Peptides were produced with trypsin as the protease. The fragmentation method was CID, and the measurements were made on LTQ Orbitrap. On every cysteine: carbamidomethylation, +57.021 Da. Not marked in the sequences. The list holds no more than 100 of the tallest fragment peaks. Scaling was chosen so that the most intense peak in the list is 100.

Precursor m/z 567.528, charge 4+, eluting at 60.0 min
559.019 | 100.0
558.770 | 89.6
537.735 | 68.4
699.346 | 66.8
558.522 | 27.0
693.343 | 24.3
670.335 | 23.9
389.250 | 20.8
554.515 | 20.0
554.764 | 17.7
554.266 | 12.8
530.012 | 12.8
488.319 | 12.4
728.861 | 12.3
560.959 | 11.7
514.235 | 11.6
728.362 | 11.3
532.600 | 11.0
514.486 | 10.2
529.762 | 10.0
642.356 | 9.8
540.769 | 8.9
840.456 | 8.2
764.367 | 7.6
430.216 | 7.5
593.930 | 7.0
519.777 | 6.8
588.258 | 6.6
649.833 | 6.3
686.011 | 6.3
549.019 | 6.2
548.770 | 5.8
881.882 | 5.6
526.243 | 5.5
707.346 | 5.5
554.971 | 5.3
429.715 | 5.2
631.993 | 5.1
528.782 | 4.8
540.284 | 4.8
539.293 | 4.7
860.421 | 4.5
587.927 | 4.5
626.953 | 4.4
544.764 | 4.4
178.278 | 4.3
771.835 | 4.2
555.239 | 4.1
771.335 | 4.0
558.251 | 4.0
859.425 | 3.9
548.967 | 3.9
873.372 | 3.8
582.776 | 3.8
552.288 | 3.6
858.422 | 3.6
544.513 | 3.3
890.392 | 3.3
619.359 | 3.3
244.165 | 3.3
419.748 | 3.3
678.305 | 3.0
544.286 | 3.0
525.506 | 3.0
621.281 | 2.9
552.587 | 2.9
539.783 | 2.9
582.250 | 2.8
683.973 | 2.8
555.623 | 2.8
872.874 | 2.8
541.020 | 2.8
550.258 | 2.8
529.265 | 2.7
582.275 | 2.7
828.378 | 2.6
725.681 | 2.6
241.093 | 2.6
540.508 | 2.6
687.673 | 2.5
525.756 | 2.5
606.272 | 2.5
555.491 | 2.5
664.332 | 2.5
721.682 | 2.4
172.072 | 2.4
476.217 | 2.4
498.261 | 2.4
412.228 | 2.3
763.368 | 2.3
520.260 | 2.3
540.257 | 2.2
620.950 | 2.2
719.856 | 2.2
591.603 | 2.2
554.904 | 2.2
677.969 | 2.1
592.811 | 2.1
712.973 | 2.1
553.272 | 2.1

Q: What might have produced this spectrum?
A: GNSDRPLNDNQW(+31.99)HNVVITR
Estimated confidence: 90%
Alternative assignments: -

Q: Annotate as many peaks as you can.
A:
y3 +ITR: 389.250
y4 +V: 488.319
y7²⁺ +HNV: 419.748
y8²⁺ +W(+31.99): 528.782
y9²⁺ +Q: 592.811
y10²⁺ +N: 649.833
y11²⁺ +D: 707.346
y12²⁺ +N: 764.367
y15³⁺ +RPL: 631.993
y16³⁺ +D: 670.335
y17³⁺ +S: 699.346
y18⁴⁺ +N: 553.272
b2 +GN: 172.072
b11²⁺: 606.272
b15²⁺: 890.392
b15³⁺: 593.930
b16³⁺ +V: 626.953
y8-H2O²⁺: 519.777
b3-H2O: 241.093
b9-H2O²⁺: 476.217
b15-NH3²⁺: 881.882